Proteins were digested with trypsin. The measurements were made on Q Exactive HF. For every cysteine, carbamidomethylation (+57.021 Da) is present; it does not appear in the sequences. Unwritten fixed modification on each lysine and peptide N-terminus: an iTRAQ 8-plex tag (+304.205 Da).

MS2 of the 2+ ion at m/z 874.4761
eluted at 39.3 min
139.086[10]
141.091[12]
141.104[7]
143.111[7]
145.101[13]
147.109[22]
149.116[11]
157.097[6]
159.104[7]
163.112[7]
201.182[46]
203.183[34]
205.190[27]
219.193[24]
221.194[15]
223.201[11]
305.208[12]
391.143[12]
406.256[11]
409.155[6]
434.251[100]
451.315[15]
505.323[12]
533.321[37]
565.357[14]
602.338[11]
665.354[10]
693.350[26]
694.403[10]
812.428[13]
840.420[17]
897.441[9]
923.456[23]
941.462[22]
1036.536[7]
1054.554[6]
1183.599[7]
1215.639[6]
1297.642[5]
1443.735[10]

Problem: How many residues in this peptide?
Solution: The peptide has 9 residues.

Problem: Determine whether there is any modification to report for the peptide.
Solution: None to report.

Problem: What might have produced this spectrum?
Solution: EVCFTIENK, 0.99

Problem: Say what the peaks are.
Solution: 434.251 -> b1 | 533.321 -> b2 | 693.350 -> b3 | 923.456 -> b5-H2O | 941.462 -> b5 | 840.420 -> b4 | 451.315 -> y1 | 565.357 -> y2 | 812.428 -> a4 | 391.143 -> int CFT-H2O | 505.323 -> a2 | 406.256 -> a1 | 694.403 -> y3 | 665.354 -> a3 | 1183.599 -> b7 | 1036.536 -> b6-H2O | 409.155 -> int CFT | 1054.554 -> b6 | 1215.639 -> y7 | 1297.642 -> b8

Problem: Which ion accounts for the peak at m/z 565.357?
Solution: The identity of the m/z 565.357 peak is y2: the last 2 residues (NK), charge 1+.

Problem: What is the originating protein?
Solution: Staphylococcal nuclease domain-containing protein (SND1, A0A452FU71), residues 94 to 102; number of other genes with the same peptide: 6.

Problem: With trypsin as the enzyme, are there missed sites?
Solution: None were missed.

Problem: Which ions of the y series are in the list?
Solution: y1, y2, y3 and y7.